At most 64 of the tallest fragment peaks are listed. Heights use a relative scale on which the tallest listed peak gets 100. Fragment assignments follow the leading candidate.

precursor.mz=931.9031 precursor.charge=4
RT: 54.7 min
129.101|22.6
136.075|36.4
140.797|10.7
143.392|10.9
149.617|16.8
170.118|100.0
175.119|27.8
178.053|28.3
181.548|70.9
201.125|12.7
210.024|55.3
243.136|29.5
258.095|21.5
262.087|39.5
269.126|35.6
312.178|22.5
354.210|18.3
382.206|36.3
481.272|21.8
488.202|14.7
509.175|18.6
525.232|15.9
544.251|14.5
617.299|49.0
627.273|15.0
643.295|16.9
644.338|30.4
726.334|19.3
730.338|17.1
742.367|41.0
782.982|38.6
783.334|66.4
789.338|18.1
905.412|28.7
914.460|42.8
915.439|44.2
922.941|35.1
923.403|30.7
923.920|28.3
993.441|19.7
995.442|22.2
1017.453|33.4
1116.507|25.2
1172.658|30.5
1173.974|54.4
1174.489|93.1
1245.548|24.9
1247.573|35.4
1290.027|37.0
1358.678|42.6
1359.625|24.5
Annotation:
mz,ion
175.119,y1
312.178,y2
1017.453,y8
1116.507,y9
1245.548,y10
1173.974,y19^2+
782.982,y19^3+
262.087,b2
643.295,b6
742.367,b7
905.412,b8
269.126,internal PGN
382.206,internal PGNL
644.338,internal PGNLVY
136.075,imm Y
Putative peptide: TC[Carbamidomethyl]PGNLVYLESGSPC[Carbamidomethyl]MDTC[Carbamidomethyl]SHLEVSSLC[Carbamidomethyl]EEHR
P(correct): 90%
Close rivals: nothing close
Modifications: carbamidomethylation on C2, carbamidomethylation on C15, carbamidomethylation on C19 and carbamidomethylation on C28; Elemental formula: C151H238N44O56S5; Monoisotopic mass: 3723.5732 Da; Precursor error: +2.7 ppm; Backbone bonds with an ion: 10 of 31; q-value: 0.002; Organism: Homo sapiens; Order taken from the database: T1-C2, P3-L6, L9-S13, P14-L22, S25-E30

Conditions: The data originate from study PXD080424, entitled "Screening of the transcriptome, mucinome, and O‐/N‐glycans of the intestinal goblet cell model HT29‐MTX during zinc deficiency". The material is from Homo sapiens. Digest: trypsin. Setup: Orbitrap Eclipse, HCD.